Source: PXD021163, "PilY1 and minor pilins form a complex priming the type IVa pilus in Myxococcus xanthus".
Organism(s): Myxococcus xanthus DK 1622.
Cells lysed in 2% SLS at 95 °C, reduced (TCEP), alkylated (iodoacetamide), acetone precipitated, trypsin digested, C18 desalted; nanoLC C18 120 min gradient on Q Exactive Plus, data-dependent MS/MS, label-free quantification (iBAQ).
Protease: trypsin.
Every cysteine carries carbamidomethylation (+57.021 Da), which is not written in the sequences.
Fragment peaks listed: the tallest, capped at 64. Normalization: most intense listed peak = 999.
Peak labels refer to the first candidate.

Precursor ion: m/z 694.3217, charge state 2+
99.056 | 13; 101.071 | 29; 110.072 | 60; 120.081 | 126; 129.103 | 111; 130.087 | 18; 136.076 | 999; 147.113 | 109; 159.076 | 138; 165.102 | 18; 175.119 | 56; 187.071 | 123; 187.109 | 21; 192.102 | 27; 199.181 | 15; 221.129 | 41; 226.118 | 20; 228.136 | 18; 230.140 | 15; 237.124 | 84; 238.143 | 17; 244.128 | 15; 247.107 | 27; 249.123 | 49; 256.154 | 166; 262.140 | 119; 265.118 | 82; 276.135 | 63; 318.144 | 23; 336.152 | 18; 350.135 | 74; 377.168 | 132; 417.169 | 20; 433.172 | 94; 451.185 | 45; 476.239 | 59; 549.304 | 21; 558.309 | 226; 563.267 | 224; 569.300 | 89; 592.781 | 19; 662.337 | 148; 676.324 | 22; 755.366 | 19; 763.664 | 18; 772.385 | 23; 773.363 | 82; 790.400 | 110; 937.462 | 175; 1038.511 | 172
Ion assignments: y1 at 147.11 | y2 at 262.14 | y3 at 377.17 | y4 at 476.24 | y5 at 563.27 | y6 at 662.34 | y7 at 790.40 | y8 at 937.46 | y9 at 1038.51 | b2 at 187.07 | b3 at 350.14 | b4 at 451.19 | y1-H2O at 129.10 | y1-NH3 at 130.09 | y2-H2O at 244.13 | y7-H2O at 772.39 | y7-NH3 at 773.36 | y10-NH3(2+) at 592.78 | b4-H2O at 433.17 | a2 at 159.08 | internal VS at 187.11 | internal TF-CO at 221.13 | internal QV at 228.14 | internal YT-CO at 237.12 | internal YT-H2O at 247.11 | internal TF at 249.12 | internal YT at 265.12 | internal FQ at 276.14 | immonium Q at 101.07 | immonium F at 120.08 | immonium Y at 136.08
Match: DAYTFQVSVDDK
Probability: 99%
Next best: none in contention
PTMs: none
Chemical formula: C61H90N14O23
Error: -1.1 ppm
Bonds covered: 10 of 11
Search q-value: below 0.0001
From protein: Lipoprotein (MXAN_5228, Q1D1U3)
Position in protein: 107-118
Organism: Myxococcus xanthus
Observed mass: 1386.629 Da
Stretches of unproven order: D1-A2